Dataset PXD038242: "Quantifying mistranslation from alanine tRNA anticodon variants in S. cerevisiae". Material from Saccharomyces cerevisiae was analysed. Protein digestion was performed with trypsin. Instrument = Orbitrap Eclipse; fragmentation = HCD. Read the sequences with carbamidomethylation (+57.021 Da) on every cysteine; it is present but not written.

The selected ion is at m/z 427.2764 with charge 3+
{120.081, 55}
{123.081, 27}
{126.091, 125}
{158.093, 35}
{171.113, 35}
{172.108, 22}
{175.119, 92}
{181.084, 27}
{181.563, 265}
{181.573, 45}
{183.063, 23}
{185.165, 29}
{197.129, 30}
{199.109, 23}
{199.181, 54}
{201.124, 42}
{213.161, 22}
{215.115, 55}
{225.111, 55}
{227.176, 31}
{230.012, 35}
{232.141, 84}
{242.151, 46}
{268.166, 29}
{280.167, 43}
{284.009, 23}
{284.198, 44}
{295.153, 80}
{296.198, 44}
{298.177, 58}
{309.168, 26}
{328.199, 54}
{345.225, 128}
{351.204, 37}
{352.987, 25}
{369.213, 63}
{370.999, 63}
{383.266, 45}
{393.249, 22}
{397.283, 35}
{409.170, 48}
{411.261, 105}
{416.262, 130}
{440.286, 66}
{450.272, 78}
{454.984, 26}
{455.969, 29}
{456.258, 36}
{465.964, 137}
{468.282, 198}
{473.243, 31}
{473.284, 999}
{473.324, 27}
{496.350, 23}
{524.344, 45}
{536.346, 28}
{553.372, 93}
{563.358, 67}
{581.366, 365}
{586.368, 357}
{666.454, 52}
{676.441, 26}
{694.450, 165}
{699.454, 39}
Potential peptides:
1) K(+42.01)PTVLIIGALGR | fairly confident, 90%
2) (+42.01)-KPTVLIIGALGR | doubtful, 10%
The doubt is over which residue is modified.
Modifications: acetylation on K1
Calculated mass: 1278.8024 Da
Error: +3.9 ppm
Bonds covered: 10 of 11
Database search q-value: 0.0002
Protein's organism: Saccharomyces cerevisiae
Stretches of unproven order: K1-P2
What each peak is, taking the likeliest candidate: 126.091 imm. K(ac)-NH3, 158.093 y1-NH3, 171.113 IG internal, 175.119 y1, 185.165 VL-CO internal, 199.109 PT internal, 199.181 LI-CO internal, 201.124 TV internal, 213.161 VL internal, 215.115 y2-NH3, 227.176 LI internal, 232.141 y2, 242.151 IGA internal, 268.166 b2, 280.167 PTV-H2O internal, 284.198 IIG internal, 298.177 PTV internal, 328.199 y3-NH3, 345.225 y3, 351.204 b3-H2O, 369.213 b3, 397.283 LIIG internal, 411.261 PTVL internal, 416.262 y4, 440.286 a4, 450.272 b4-H2O, 456.258 y5-NH3, 468.282 b4, 473.284 y5, 524.344 PTVLI internal, 553.372 a5, 563.358 b5-H2O, 581.366 b5, 586.368 y6, 666.454 a6, 676.441 b6-H2O, 694.450 b6, 699.454 y7